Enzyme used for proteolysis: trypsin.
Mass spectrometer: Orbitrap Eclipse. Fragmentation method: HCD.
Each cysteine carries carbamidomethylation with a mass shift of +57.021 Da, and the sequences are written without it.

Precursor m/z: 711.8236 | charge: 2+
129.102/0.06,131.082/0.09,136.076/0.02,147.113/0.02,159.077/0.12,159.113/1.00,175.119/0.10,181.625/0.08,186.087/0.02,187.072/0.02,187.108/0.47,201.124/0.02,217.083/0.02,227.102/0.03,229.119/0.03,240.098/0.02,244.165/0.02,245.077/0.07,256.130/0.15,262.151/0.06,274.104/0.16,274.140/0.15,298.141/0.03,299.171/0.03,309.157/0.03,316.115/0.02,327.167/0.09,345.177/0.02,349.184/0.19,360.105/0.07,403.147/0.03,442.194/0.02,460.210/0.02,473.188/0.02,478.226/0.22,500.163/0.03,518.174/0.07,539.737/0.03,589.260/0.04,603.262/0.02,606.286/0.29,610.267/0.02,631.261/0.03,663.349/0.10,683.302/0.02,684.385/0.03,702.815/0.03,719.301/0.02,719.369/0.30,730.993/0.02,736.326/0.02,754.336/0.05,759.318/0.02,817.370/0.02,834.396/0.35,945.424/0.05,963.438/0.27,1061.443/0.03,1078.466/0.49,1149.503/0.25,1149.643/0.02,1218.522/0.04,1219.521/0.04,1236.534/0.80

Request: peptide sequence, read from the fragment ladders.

Precursor: m/z 711.8236; charge: 2+; neutral mass: 1421.633 Da.

y ladder (C-terminus first), start = water + proton (19.018):
y1 175.119: +156.101 = R
y2 262.151: +87.032 = S
y3 349.184: +87.033 = S
y4 478.226: +129.042 = E
y5 606.286: +128.060 = Q
y6 719.369: +113.083 = L/I
y7 834.396: +115.027 = D
y8 963.438: +129.042 = E
y9 1078.466: +115.028 = D
y10 1149.503: +71.037 = A
y11 1236.534: +87.031 = S
From the last y ion to the intact peptide (MH+): 186.11 = a gap consistent with S + V

b series (read from the N-terminus; start 1.007, a proton):
b2 187.108: +186.101 = a gap consistent with S + V
b3 274.140: +87.032 = S
b4 345.177: +71.037 = A
b 945.424: +600.247 = a stretch of undetermined residues

That gives <gap 186.101>SADEDLQESSR; these steps do not settle the rest. Leu and Ile weigh the same, so both are written L.

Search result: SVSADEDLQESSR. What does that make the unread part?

- SV: calculated 186.100, observed 186.101
Its calculated mass is 1421.627 Da, and the precursor gives 1421.633.

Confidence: 99%
Annotation:
y1: 175.119
y2: 262.151
y3: 349.184
y4: 478.226
y5: 606.286
y6: 719.369
y7: 834.396
y8: 963.438
y9: 1078.466
y9^2+: 539.737
y10: 1149.503
y11: 1236.534
b2: 187.108
b3: 274.140
b4: 345.177
b9: 945.424
y5-NH3: 589.260
y9-NH3: 1061.443
y11-H2O: 1218.522
b3-H2O: 256.130
b4-H2O: 327.167
b5-H2O: 442.194
a2: 159.113
prec-H2O^2+: 702.815
int(SA-CO): 131.082
int(SA): 159.077
int(AD): 187.072
int(DL-CO): 201.124
int(ES): 217.083
int(DL): 229.119
int(DE): 245.077
int(SAD): 274.104
int(ADE): 316.115
int(DED): 360.105
int(SADE): 403.147
int(DEDL): 473.188
y11-H2O isotope: 1219.521